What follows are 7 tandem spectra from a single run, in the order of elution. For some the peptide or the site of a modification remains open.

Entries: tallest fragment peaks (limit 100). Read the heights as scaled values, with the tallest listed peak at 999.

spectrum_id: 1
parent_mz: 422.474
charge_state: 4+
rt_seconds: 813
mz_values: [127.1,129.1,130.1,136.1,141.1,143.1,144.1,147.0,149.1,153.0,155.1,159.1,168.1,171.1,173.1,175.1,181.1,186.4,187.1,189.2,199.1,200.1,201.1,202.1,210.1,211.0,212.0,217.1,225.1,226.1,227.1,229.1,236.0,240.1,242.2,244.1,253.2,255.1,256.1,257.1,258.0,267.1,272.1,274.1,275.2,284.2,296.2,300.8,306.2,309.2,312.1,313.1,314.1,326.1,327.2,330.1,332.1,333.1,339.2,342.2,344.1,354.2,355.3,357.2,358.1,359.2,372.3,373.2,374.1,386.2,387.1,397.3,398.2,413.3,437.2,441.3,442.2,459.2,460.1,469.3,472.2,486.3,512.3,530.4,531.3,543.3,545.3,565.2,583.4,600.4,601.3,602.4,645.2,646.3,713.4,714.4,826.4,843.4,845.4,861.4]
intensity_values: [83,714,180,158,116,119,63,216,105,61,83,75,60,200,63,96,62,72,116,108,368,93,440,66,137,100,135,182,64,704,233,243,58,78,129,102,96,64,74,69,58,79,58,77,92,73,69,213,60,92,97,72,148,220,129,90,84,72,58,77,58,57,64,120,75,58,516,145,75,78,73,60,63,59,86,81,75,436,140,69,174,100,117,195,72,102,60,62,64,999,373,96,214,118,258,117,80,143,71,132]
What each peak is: 147.0 (y1+) | 275.2 (y2+) | 372.3 (y3+) | 486.3 (y4+) | 543.3 (y5+) | 600.4 (y6+) | 300.8 (y6++) | 713.4 (y7+) | 357.2 (y7++) | 826.4 (y8+) | 344.1 (b4+) | 459.2 (b5+) | 645.2 (b7+) | 861.4 (b9+) | 168.1 (b2-H2O+) | 240.1 (b3-NH3+) | 843.4 (b9-H2O+) | 229.1 (a3+) | 129.1 (y1-H2O+ or b3++) | 373.2 (y3+ isotope) | 460.1 (b5+ isotope) | 646.3 (b7+ isotope) | 714.4 (y7+ isotope)
What it could be: {"KGASDAN(deam)TDLIGGNPKK": "95%"}
Theoretical neutral mass: 1685.8584 Da
Neutral mass: 1685.867 Da
Order not fixed by the main ion series: K1-S4, A6-N7, T8-D9

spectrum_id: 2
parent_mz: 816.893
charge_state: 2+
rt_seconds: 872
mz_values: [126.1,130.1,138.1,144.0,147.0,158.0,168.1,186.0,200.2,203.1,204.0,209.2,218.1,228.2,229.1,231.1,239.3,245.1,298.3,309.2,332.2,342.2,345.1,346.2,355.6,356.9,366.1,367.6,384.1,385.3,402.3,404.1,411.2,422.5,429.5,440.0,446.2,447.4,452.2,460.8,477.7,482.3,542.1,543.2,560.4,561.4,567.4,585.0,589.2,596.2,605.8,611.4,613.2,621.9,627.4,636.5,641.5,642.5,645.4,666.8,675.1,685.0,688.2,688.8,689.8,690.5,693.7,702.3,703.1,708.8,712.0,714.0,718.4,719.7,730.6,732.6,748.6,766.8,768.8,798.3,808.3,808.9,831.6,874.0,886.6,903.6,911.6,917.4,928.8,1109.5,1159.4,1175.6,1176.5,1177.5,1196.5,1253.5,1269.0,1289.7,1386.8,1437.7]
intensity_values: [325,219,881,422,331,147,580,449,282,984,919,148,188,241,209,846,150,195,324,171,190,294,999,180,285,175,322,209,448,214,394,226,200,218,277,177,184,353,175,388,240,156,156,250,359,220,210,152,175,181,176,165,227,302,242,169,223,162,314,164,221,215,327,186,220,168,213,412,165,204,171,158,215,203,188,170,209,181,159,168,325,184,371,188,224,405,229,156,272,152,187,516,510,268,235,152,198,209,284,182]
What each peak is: 147.0 (y1+) | 218.1 (y2+) | 332.2 (y3+) | 447.4 (y4+) | 560.4 (y5+) | 688.2 (y6+) | 1175.6 (y10+) | 702.3 (y12++) | 231.1 (b2+) | 345.1 (b3+) | 130.1 (y1-NH3+) | 200.2 (y2-H2O+) | 798.3 (b7-H2O+) | 203.1 (a2+) | 808.3 (p-H2O++)
What it could be: {"TENLNDEEKLN(deam)NAK": "75%", "TENLNDEEKLNN(deam)AK": "15%"}
Neutral mass: 1631.771 Da

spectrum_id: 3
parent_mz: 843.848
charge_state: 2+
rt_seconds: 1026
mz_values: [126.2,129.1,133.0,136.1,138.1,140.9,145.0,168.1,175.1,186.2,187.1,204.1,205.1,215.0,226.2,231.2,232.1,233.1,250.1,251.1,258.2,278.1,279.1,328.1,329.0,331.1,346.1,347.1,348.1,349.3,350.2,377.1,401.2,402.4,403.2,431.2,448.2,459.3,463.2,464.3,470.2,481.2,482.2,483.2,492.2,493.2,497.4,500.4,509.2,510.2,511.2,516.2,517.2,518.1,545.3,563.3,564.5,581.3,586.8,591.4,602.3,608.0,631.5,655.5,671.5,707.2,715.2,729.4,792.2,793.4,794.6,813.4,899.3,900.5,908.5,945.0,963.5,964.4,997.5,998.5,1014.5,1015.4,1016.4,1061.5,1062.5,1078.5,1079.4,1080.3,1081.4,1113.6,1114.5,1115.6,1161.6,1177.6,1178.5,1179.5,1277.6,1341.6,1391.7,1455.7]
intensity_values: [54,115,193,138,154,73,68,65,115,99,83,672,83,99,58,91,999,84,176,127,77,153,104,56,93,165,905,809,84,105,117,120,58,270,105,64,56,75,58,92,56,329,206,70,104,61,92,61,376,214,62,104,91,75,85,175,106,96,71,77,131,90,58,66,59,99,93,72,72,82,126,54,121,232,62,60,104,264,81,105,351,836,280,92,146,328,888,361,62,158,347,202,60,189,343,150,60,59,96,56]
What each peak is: 175.1 (y1+) | 331.1 (y3+) | 402.4 (y4+) | 517.2 (y5+) | 793.4 (y7+) | 964.4 (y9+) | 1079.4 (y10+) | 1178.5 (y11+) | 1341.6 (y12+) | 671.5 (y12++) | 346.1 (b3+) | 509.2 (b4+) | 500.4 (y5-NH3+) | 1061.5 (y10-H2O+) | 1062.5 (y10-NH3+) | 1161.6 (y11-NH3+) | 328.1 (b3-H2O+) | 329.0 (b3-NH3+) | 492.2 (b4-NH3+) | 591.4 (b5-NH3+) | 133.0 (a1+) | 204.1 (a2+) | 481.2 (a4+) | 232.1 (b2+ or y2+) | 136.1 (immonium Y) | 1080.3 (y10+ isotope) | 1179.5 (y11+ isotope)
What it could be: {"C(cam)ANYVN(deam)GNM(ox)EN(deam)AVGR": "65%", "C(cam)ANYVN(deam)GN(deam)M(ox)ENAVGR": "25%", "C(cam)ANYVNGN(deam)M(ox)EN(deam)AVGR": "5%"}
Neutral mass: 1685.681 Da

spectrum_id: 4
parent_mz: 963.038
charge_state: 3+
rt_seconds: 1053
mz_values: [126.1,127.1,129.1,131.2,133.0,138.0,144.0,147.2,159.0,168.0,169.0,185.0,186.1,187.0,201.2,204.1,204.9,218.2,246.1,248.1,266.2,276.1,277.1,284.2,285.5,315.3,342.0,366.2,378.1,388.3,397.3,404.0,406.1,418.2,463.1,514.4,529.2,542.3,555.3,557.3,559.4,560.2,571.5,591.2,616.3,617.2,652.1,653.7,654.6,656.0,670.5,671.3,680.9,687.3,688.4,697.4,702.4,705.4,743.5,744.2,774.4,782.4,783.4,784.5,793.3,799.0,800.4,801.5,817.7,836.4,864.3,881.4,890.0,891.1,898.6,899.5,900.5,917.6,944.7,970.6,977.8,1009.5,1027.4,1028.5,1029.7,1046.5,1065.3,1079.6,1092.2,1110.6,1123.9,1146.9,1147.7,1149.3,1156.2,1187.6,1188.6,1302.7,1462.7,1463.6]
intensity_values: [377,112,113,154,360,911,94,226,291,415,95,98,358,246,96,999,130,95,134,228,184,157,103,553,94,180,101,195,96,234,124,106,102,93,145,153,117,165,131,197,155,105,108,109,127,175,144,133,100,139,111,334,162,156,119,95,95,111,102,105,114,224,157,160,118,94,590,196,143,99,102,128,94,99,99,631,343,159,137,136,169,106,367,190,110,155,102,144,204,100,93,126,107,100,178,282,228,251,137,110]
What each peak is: 147.2 (y1+) | 284.2 (y2+) | 397.3 (y3+) | 557.3 (y4+) | 671.3 (y5+) | 800.4 (y6+) | 899.5 (y7+) | 970.6 (y8+) | 1027.4 (y9+) | 514.4 (y9++) | 1187.6 (y10+) | 1462.7 (y12+) | 159.0 (b2+) | 246.1 (b3+) | 406.1 (b4+) | 463.1 (b5+) | 129.1 (y1-H2O+) | 266.2 (y2-H2O+) | 782.4 (y6-H2O+) | 616.3 (b7-H2O+) | 617.2 (b7-NH3+) | 131.2 (a2+) | 218.2 (a3+) | 801.5 (y6+ isotope) | 900.5 (y7+ isotope) | 1028.5 (y9+ isotope) | 1188.6 (y10+ isotope) | 1463.6 (y12+ isotope)
What it could be: {"TGSC(cam)GNGAM(ox)EEGEQC(cam)DC(cam)GAVENC(cam)IHK with an M+1 precursor": "99%"}
Theoretical neutral mass: 2885.0779 Da
Neutral mass: 2886.092 Da (M+1 peak)
Order not fixed by the main ion series: T1-G2, N6-Q14, C15-D16

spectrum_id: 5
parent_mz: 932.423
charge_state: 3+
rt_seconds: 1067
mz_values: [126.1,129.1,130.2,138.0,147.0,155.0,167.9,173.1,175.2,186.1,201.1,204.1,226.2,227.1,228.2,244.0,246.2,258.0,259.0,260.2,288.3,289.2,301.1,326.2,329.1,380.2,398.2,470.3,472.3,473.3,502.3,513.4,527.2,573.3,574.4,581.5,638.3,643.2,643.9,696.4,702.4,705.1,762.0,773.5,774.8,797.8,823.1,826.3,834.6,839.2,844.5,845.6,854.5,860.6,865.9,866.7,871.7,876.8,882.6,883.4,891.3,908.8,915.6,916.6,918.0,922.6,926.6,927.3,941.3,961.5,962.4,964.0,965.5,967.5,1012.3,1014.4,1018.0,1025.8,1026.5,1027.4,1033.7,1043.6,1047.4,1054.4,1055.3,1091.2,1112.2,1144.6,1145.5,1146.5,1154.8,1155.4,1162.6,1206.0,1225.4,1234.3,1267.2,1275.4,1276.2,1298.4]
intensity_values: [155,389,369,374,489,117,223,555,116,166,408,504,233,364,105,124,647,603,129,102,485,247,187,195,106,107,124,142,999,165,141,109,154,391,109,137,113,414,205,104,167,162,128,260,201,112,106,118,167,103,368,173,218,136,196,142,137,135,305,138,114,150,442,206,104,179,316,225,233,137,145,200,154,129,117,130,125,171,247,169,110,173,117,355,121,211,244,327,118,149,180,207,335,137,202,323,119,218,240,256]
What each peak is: 147.0 (y1+) | 246.2 (y2+) | 472.3 (y4+) | 573.3 (y5+) | 702.4 (y6+) | 773.5 (y7+) | 844.5 (y8+) | 915.6 (y9+) | 1043.6 (y10+) | 1144.6 (y11+) | 871.7 (y16++) | 1155.4 (y21++) | 1234.3 (y23++) | 1298.4 (y25++) | 201.1 (b2+) | 258.0 (b3+) | 329.1 (b4+) | 1054.4 (b11+) | 705.1 (b14++) | 762.0 (b15++) | 1012.3 (b20++) | 1047.4 (b21++) | 1112.2 (b22++) | 1162.6 (b23++) | 129.1 (y1-H2O+) | 173.1 (a2+) | 823.1 (y15++ or y23+++) | 826.3 (b16++ or y8-H2O+) | 926.6 (p-H2O+++) | 473.3 (y4+ isotope) | 574.4 (y5+ isotope) | 845.6 (y8+ isotope) | 916.6 (y9+ isotope) | 1055.3 (b11+ isotope) | 1145.5 (y11+ isotope)
What it could be: {"AEGAGTEEEGTPKENETQAAAETPEVK and a sodium ion in place of a proton (+21.982 Da), position not fixed by the fragments": "90%"}
Neutral mass: 2794.247 Da

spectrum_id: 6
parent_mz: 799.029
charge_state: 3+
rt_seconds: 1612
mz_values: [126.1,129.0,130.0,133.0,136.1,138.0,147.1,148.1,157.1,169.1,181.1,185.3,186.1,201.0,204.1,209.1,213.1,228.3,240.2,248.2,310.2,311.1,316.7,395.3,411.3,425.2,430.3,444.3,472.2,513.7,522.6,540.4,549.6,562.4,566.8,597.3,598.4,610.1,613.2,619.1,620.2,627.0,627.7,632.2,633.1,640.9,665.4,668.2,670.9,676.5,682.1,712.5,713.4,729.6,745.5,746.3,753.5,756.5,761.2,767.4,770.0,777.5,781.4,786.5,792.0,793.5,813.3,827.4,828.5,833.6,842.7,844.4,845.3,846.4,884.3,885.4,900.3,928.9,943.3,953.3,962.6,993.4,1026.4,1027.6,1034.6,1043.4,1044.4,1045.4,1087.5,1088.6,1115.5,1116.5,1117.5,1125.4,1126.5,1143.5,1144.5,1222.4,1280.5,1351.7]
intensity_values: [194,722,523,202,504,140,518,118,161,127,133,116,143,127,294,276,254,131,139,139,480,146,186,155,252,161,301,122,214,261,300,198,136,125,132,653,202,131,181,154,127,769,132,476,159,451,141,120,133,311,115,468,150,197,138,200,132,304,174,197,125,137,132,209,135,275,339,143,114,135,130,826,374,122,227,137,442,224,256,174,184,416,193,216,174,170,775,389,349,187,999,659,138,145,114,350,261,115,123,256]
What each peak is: 147.1 (y1+) | 310.2 (y2+) | 411.3 (y3+) | 597.3 (y5+) | 712.5 (y6+) | 813.3 (y7+) | 884.3 (y8+) | 1044.4 (y9+) | 1143.5 (y10+) | 1280.5 (y11+) | 640.9 (y11++) | 962.6 (y17++) | 472.2 (b4+) | 632.2 (b5+) | 316.7 (b5++) | 844.4 (b7+) | 1115.5 (b10+) | 627.0 (b11++) | 756.5 (b13++) | 792.0 (b14++) | 842.7 (b15++) | 900.3 (b16++) | 928.9 (b17++) | 993.4 (b18++) | 1043.4 (b19++) | 129.0 (a1+ or y1-H2O+) | 676.5 (b12++ or y12++) | 1026.4 (b9-H2O+ or y9-H2O+) | 1125.4 (b20++ or y10-H2O+) | 1351.7 (b12+ or y12+) | 136.1 (immonium Y) | 598.4 (y5+ isotope) | 633.1 (b5+ isotope) | 713.4 (y6+ isotope) | 845.3 (b7+ isotope) | 885.4 (y8+ isotope) | 1045.4 (y9+ isotope) | 1116.5 (b10+ isotope) | 1144.5 (y10+ isotope)
What it could be: {"RDSIC(cam)PDVTAHVC(cam)ATN(deam)GETYK": "98%"}
Theoretical neutral mass: 2394.0580 Da
Neutral mass: 2394.065 Da
Order not fixed by the main ion series: R1-I4, P6-D7, V8-A10

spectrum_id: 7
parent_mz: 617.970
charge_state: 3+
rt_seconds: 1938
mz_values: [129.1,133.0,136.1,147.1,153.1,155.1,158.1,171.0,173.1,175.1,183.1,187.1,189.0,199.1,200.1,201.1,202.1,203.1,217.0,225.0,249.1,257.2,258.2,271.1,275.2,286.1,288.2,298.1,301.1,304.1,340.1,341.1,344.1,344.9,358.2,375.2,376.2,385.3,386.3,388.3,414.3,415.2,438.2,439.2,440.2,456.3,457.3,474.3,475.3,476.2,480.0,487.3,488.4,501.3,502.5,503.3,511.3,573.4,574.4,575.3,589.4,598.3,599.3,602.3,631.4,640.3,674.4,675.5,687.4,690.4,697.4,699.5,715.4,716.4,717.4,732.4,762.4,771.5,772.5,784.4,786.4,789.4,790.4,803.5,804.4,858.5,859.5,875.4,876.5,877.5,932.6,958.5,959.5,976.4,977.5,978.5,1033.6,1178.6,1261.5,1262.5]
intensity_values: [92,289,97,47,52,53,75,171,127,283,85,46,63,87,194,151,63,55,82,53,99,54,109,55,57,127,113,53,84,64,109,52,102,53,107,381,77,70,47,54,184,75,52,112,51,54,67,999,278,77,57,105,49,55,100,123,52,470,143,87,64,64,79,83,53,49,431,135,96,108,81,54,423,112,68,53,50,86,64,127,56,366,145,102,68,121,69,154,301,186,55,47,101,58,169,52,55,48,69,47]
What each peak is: 175.1 (y1+) | 288.2 (y2+) | 375.2 (y3+) | 474.3 (y4+) | 573.4 (y5+) | 674.4 (y6+) | 789.4 (y7+) | 876.5 (y8+) | 439.2 (y8++) | 977.5 (y9+) | 414.3 (b3+) | 501.3 (b4+) | 715.4 (b6+) | 875.4 (b7+) | 976.4 (b8+) | 1178.6 (b10+) | 640.3 (b11++) | 158.1 (y1-NH3+) | 456.3 (y4-H2O+) | 457.3 (y4-NH3+) | 771.5 (y7-H2O+) | 858.5 (y8-H2O+) | 959.5 (y9-H2O+) | 598.3 (b5-H2O+) | 697.4 (b6-H2O+) | 1261.5 (b11-H2O+) | 249.1 (a2+) | 687.4 (a6+) | 358.2 (y3-NH3+ or b6++) | 136.1 (immonium Y) | 376.2 (y3+ isotope) | 475.3 (y4+ isotope) | 574.4 (y5+ isotope) | 675.5 (y6+ isotope) | 716.4 (b6+ isotope) | 790.4 (y7+ isotope) | 877.5 (y8+ isotope) | 978.5 (y9+ isotope)
What it could be: {"LYHSDVC(cam)TSN(deam)TVVSLR": "98%"}
Theoretical neutral mass: 1850.8833 Da
Neutral mass: 1850.888 Da
Order not fixed by the main ion series: L1-H3, D5-V6

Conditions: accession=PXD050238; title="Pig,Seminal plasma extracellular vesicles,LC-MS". The sample under study is from Sus scrofa domesticus. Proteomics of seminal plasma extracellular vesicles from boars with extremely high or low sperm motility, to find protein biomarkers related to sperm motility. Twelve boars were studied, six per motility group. Extracellular vesicles isolated from seminal plasma by differential ultracentrifugation and 0.22 µm filtration; lysed in 8 M urea, reduced, alkylated, trypsin-digested by FASP; C18 nano-LC with 12-step separation on Orbitrap Fusion, data-dependent MS/MS. Conditions of this sample: strain: Yorkshire; material: seminal plasma extracellular vesicles; extract: ultracentrifugation-isolated vesicles, urea lysis, FASP trypsin digest. The digest was prepared with trypsin. MS instrument: Orbitrap Fusion | fragmentation: HCD. Fragments were measured at unit resolution, so match them within 0.5 m/z.